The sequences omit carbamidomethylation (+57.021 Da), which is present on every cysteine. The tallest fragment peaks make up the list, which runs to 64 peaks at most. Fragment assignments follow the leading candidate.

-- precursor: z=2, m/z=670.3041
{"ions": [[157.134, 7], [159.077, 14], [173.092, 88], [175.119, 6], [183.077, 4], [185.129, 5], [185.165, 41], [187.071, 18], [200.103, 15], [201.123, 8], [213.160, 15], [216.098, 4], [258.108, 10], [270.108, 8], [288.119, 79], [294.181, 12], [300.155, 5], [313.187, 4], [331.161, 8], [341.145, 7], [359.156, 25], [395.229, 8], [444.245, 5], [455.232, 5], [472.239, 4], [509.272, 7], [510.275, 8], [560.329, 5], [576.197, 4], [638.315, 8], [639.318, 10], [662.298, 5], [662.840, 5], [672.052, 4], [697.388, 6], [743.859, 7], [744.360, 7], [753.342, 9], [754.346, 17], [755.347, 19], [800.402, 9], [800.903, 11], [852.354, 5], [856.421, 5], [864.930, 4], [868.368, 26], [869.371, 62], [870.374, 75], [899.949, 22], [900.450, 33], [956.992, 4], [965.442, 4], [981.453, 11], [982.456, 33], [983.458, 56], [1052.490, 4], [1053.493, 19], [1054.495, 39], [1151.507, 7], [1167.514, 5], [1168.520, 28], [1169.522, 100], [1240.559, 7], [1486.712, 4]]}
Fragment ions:
- 294.181: y2 +FK
- 395.229: y3 +T
- 509.272: y4 +N
- 638.315: y5 +E
- 753.342: y6 +D
- 868.368: y7 +D
- 981.453: y8 +L
- 1052.490: y9 +A
- 1167.514: y10 +D
- 173.092: b2 +TA
- 288.119: b3 +D
- 359.156: b4 +A
- 472.239: b5 +L
- 270.108: b3-H2O
- 341.145: b4-H2O
- 331.161: a4
- 444.245: a5
- 258.108: internal-ADA
- 300.155: internal-DAL
What it could be:
* TADALDDENTFK - 99%
Modifications: none
Formula: C56H86N14O24
Error: -0.2 ppm
Intensity explained: 30%
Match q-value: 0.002
Source protein: Double-strand break repair protein MRE11 (MRE11, P49959)
Location: 3-14
Organism: Homo sapiens
Order not shown by the fragments: T1-A2, F11-K12

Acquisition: Source species: Homo sapiens. Protein cleavage by trypsin. The spectra were recorded on Orbitrap Exploris 480. Fragment peaks have been charge-reduced to 1+ wherever their charge could be determined.